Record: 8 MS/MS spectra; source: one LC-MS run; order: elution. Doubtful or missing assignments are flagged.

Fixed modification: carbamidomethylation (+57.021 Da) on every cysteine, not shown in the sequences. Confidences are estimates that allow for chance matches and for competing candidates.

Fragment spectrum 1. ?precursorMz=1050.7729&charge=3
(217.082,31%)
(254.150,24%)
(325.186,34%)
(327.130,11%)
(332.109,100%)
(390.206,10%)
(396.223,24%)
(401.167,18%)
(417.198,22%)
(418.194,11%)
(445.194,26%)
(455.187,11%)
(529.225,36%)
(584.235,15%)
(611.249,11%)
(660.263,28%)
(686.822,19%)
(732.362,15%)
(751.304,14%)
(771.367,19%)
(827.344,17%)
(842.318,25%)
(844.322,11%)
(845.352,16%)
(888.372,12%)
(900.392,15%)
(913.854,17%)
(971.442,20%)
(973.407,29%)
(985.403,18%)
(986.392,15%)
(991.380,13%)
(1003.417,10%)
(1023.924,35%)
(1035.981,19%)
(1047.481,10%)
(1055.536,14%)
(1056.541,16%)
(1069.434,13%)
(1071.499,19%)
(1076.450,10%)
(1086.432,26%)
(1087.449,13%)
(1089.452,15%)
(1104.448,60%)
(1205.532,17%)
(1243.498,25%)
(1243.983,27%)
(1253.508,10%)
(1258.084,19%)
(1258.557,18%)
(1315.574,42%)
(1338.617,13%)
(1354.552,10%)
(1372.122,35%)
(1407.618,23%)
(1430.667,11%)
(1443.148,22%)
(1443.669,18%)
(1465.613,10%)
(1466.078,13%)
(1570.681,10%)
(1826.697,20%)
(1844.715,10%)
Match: SEDLPSSEQMPNDQEEESFAEGHSEASLA
Confidence in the match: good
Precursor mass error: +2.5 ppm; Cleavages seen: 10 of 28; Protein match: Caveolae-associated protein 2 (CAVIN2, O95810); Protein's organism: Homo sapiens
Marked peaks:
332.109,b(3)
1104.448,b(10)
529.225,internal-PSSEQ
1023.924,y(19)++
217.082,b(2)
973.407,b(9)
660.263,internal-PSSEQM
1086.432,b(10)-H2O
445.194,b(4)
417.198,a(4)
971.442,y(10)
771.367,y(8)
401.167,internal-PSSE
1205.532,y(12)
827.344,b(8)-H2O
845.352,b(8)
584.235,internal-PNDQE
900.392,y(9)
1089.452,y(20)++
1466.078,b(27)-NH3++
455.187,internal-PNDQ
327.130,internal-PND
1076.450,a(10)

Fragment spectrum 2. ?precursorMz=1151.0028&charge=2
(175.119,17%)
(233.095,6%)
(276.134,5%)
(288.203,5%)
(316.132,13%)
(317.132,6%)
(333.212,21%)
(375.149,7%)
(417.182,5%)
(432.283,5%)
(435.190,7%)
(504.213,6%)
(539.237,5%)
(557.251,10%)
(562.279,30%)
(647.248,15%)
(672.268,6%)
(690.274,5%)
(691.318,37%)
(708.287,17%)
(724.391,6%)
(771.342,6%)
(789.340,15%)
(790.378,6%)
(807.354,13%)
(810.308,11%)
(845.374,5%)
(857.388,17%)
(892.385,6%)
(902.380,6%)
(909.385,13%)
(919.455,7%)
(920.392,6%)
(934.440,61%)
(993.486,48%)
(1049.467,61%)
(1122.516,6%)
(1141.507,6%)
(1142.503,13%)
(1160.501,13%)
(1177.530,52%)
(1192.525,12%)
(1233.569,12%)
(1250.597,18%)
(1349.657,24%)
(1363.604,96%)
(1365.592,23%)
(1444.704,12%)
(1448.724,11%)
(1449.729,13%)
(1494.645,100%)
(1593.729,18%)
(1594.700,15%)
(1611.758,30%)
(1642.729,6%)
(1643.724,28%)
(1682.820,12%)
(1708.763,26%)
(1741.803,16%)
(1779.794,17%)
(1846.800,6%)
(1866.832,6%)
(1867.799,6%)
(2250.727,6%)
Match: TTMTSADVMWQDGSVECNIR
Confidence in the match: firm
Precursor mass error: +1.7 ppm; Cleavages seen: 11 of 19; Protein match: (E3-independent) E2 ubiquitin-conjugating enzyme (UBE2O, Q9C0C9); Protein's organism: Homo sapiens
Marked peaks:
1494.645,y(12)
1363.604,y(11)
1049.467,y(9)
934.440,y(8)
1177.530,y(10)
691.318,y(5)
562.279,y(4)
708.287,b(7)
175.119,y(1)
789.340,b(8)-H2O
807.354,b(8)
316.132,b(3)-H2O
1160.501,y(10)-NH3
375.149,internal-TSAD
435.190,b(4)
504.213,b(5)-H2O
920.392,b(9)-H2O
233.095,internal-TM
690.274,b(7)-H2O
417.182,b(4)-H2O
288.203,y(2)

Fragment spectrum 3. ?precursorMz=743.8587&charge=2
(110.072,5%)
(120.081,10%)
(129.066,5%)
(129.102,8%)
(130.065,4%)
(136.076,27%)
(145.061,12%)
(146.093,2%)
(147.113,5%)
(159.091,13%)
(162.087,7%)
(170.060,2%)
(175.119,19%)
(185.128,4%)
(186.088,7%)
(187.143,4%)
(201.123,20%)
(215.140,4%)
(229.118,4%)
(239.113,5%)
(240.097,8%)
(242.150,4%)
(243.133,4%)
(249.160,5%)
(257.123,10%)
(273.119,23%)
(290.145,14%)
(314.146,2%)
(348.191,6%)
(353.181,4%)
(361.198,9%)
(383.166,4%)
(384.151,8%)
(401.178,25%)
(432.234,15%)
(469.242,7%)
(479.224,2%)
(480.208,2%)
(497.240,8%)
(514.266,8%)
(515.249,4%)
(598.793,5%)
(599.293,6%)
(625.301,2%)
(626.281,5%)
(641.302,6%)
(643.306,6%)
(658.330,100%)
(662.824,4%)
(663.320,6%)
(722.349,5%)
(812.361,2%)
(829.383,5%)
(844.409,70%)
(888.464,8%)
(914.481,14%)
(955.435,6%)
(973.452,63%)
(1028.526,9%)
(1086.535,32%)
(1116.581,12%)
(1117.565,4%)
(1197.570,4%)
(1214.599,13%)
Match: SGQQLEWPEAWR
Confidence in the match: firm
Precursor mass error: +1.9 ppm; Cleavages seen: 9 of 11; Protein match: Thymidine phosphorylase (TYMP, P19971); Protein's organism: Homo sapiens
Marked peaks:
658.330,y(5)
844.409,y(6)
973.452,y(7)
1086.535,y(8)
401.178,b(4)
273.119,b(3)
175.119,y(1)
432.234,y(3)
1214.599,y(9)
159.091,immonium W
145.061,b(2)
257.123,internal-QQ
361.198,y(2)
384.151,b(4)-NH3
514.266,b(5)
497.240,b(5)-NH3
186.088,internal-GQ
663.320,y(10)-NH3++
955.435,y(7)-H2O
643.306,b(6)
599.293,y(9)-NH3++
641.302,y(5)-NH3
626.281,b(6)-NH3
829.383,b(7)
598.793,y(9)-H2O++
242.150,internal-QL
383.166,b(4)-H2O
243.133,internal-LE
662.824,y(10)-H2O++
1197.570,y(9)-NH3
215.140,internal-LE-CO
812.361,b(7)-NH3
314.146,internal-GQQ

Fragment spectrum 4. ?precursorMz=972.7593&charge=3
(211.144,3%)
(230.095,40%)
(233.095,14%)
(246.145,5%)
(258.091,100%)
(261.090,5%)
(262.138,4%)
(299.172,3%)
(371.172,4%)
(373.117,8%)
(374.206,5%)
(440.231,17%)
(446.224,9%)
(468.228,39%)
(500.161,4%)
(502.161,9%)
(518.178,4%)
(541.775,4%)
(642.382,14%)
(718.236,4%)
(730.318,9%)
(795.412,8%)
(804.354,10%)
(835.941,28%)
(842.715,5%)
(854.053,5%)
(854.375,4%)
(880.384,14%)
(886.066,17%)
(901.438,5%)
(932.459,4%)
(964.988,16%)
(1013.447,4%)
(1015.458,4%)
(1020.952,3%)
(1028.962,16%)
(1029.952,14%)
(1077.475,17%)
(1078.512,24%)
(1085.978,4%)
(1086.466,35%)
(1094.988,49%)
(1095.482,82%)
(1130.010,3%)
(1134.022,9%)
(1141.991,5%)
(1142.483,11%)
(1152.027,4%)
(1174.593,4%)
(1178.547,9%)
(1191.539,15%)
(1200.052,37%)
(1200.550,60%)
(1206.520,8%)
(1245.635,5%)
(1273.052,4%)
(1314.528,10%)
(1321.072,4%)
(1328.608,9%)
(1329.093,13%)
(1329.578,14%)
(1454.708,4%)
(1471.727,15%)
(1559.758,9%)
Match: EMPCPLPCDEESPEAELHNHGIQIN
Confidence in the match: good
Precursor mass error: +1.2 ppm; Cleavages seen: 10 of 24; Protein match: Nuclear autoantigen Sp-100 (SP100, P23497); Protein's organism: Homo sapiens
Marked peaks:
1095.482,y(19)++ M+1
1200.550,y(21)++ M+1
1094.988,y(19)++
468.228,internal-PCPL
1200.052,y(21)++
1086.466,y(19)-NH3++
886.066,y(23)+++
1191.539,y(21)-NH3++
1471.727,y(13)
233.095,a(2)
1328.608,y(23)++
502.161,internal-PCDE
795.412,y(7)
373.117,internal-PCD
261.090,b(2)
246.145,y(2)
1245.635,y(11)
374.206,y(3)
500.161,b(4)-H2O
1085.978,y(19)-H2O++
371.172,internal-CPL
1454.708,y(13)-NH3
1174.593,y(10)
518.178,b(4)
932.459,y(8)
718.236,internal-PCDEES
299.172,internal-GIQ

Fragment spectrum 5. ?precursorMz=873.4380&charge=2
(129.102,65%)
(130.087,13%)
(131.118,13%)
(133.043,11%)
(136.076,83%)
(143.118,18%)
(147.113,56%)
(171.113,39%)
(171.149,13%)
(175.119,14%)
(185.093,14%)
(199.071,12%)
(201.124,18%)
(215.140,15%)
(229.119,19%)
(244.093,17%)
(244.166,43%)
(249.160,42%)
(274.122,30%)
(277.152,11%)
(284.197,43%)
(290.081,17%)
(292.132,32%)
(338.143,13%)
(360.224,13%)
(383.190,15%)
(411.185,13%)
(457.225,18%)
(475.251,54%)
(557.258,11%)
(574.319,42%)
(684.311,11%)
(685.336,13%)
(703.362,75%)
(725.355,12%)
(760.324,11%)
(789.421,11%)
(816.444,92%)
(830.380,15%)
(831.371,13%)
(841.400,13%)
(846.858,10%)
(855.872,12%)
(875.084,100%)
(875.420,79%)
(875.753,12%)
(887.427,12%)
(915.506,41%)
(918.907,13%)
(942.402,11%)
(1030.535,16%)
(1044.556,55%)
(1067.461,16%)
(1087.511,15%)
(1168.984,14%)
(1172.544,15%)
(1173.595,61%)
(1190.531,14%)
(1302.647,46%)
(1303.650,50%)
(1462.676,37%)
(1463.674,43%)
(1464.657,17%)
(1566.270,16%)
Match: GLLCEEEVLEVDNVK
Confidence in the match: firm
Precursor mass error: +3.5 ppm; Cleavages seen: 12 of 14; Protein match: Protein AF-17 (MLLT6, P55198); Protein's organism: Homo sapiens
Marked peaks:
816.444,y(7)
703.362,y(6)
129.102,y(1)-H2O
1173.595,y(10)
147.113,y(1)
1044.556,y(9)
475.251,y(4)
1303.650,y(11) M+1
1302.647,y(11)
284.197,b(3)
1463.674,y(12) M+1
574.319,y(5)
915.506,y(8)
171.113,b(2)
1462.676,y(12)
274.122,internal-LC
229.119,internal-EV
201.124,internal-EV-CO
143.118,a(2)
290.081,internal-CE
1172.544,b(10)
130.087,y(1)-NH3
360.224,y(3)
133.043,immonium C(cam)

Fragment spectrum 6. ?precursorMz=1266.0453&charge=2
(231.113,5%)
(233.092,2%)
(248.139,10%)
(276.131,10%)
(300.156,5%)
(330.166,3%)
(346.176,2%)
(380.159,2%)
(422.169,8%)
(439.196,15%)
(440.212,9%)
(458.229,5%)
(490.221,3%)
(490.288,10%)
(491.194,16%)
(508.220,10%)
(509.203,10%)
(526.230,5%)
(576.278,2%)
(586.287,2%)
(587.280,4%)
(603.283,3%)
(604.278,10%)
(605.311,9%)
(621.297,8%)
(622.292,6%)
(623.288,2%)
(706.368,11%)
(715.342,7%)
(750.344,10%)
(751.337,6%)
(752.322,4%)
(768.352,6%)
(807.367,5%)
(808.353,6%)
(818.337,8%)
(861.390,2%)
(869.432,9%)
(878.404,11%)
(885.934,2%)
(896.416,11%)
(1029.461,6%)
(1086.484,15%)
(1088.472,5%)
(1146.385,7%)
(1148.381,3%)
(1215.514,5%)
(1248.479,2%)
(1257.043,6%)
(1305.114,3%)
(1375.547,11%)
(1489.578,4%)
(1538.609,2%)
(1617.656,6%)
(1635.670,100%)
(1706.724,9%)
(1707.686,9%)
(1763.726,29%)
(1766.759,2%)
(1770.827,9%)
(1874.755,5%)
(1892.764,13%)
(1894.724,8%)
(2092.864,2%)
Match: QFYSLEGAPYCEGCYTDTLEK
Confidence in the match: firm
Precursor mass error: +3.6 ppm; Cleavages seen: 16 of 20; Protein match: Zyxin (ZYX, Q15942); Protein's organism: Homo sapiens
Marked peaks:
1635.670,y(13)
1763.726,y(15)
1086.484,y(9)
439.196,b(3)
1892.764,y(16)
706.368,y(6)
1375.547,y(11)
878.404,b(8)-H2O
896.416,b(8)
509.203,b(4)-NH3
490.288,y(4)
276.131,b(2)
508.220,b(4)-H2O
750.344,b(6)-H2O
248.139,a(2)
869.432,y(7)
1706.724,y(14)
605.311,y(5)
818.337,y(13)++
621.297,b(5)-H2O
422.169,b(3)-NH3
622.292,b(5)-NH3
1257.043,parent-H2O++
751.337,b(6)-NH3
1617.656,y(13)-H2O
1029.461,y(8)
768.352,b(6)
808.353,b(7)-NH3
526.230,b(4)
807.367,b(7)-H2O
300.156,internal-LEG
1215.514,y(10)
1874.755,y(16)-H2O
330.166,internal-SLE
2092.864,y(18)
1538.609,y(12)

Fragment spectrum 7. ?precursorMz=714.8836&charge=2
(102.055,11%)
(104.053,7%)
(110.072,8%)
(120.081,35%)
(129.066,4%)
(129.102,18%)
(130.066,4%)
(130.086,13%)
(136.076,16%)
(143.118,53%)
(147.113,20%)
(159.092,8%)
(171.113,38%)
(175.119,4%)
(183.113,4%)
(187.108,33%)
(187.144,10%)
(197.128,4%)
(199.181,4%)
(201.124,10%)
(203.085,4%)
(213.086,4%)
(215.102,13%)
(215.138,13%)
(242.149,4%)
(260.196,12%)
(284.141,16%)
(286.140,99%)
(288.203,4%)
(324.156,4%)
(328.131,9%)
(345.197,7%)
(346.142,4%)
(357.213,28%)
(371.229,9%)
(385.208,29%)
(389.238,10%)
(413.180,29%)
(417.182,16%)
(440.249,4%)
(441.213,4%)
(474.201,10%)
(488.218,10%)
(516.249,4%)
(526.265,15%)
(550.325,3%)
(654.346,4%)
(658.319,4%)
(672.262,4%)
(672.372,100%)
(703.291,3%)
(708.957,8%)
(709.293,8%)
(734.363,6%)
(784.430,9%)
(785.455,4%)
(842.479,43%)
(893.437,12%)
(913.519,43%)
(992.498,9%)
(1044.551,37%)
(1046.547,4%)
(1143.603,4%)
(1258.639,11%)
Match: AVDVMAGIPWELK
Confidence in the match: firm
Precursor mass error: +3.1 ppm; Cleavages seen: 10 of 12; Protein match: Aconitate hydratase, mitochondrial (ACO2, Q99798); Protein's organism: Homo sapiens
Marked peaks:
672.372,y(5)
286.140,b(3)
143.118,a(2)
842.479,y(7)
913.519,y(8)
171.113,b(2)
1044.551,y(9)
187.108,internal-VD-CO
413.180,internal-PWE
385.208,b(4)
357.213,a(4)
147.113,y(1)
129.102,y(1)-H2O
417.182,internal-DVMA
284.141,internal-PW
526.265,internal-IPWE
130.086,y(1)-NH3
215.102,internal-VD
260.196,y(2)
1258.639,y(11)
102.055,immonium E
389.238,y(3)
371.229,y(3)-H2O
159.092,immonium W
104.053,immonium M
346.142,internal-DVM
785.455,y(6)
516.249,b(5)
203.085,internal-MA
129.066,internal-AG
242.149,internal-AGI

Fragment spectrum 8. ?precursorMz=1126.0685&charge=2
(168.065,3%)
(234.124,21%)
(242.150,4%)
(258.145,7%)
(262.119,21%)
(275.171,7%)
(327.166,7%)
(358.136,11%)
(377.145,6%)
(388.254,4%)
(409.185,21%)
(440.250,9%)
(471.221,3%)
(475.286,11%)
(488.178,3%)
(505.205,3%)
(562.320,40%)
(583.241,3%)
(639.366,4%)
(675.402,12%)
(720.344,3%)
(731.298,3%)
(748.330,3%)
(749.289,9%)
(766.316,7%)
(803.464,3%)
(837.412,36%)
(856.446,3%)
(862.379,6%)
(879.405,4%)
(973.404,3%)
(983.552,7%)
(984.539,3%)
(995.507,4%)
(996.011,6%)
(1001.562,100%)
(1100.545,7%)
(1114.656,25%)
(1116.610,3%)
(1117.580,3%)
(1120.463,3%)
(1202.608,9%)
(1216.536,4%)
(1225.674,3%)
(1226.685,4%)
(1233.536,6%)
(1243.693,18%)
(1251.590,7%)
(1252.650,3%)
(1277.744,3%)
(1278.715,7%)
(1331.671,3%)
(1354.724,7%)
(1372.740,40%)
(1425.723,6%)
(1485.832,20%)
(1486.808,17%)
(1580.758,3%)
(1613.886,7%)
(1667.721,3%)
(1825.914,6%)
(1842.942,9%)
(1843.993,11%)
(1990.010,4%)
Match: NFFN(deam)NQIEELPTQISSLQK
Confidence in the match: tentative
Close rivals: NFFNN(deam)QIEELPTQISSLQK (tentative)
Protein match: Ras suppressor protein 1 (RSU1, Q15404); Protein's organism: Homo sapiens
Marked peaks, assuming the first:
1001.562,y(9)
1372.740,y(12)
562.320,y(5)
1114.656,y(10)
409.185,b(3)
234.124,a(2)
262.119,b(2)
1485.832,y(13)
1243.693,y(11)
675.402,y(6)
475.286,y(4)
358.136,internal-N(deam)NQ
440.250,internal-LPTQ
749.289,b(6)-NH3
1842.942,y(16)
327.166,internal-PTQ
1354.724,y(12)-H2O
258.145,y(2)-NH3
766.316,b(6)
275.171,y(2)
983.552,y(9)-H2O
1613.886,y(14)
996.011,y(17)++ M+1
1825.914,y(16)-NH3
377.145,internal-FN(deam)N
1233.536,b(10)-NH3
862.379,b(7)-NH3
879.405,b(7)
242.150,internal-QI
995.507,y(17)++
388.254,y(3)
1990.010,y(17)
1226.685,y(11)-H2O M+1
471.221,internal-N(deam)NQI
984.539,y(9)-NH3
1225.674,y(11)-H2O
505.205,internal-FN(deam)NQ
1120.463,b(9)-NH3
803.464,y(7)

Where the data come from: Sample: Homo sapiens. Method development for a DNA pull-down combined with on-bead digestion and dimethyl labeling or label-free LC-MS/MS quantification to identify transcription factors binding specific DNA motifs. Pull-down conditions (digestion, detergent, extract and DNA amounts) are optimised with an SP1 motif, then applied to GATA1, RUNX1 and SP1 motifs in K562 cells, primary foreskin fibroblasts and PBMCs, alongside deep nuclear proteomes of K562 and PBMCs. Sample details: material: peripheral blood mononuclear cell nuclear extract; treatment: none (nuclear proteome); extract: nuclear extract, FASP digest; method: label-free, SAX fractionation; fraction: SAX pH 3. Spectra were acquired by HCD fragmentation.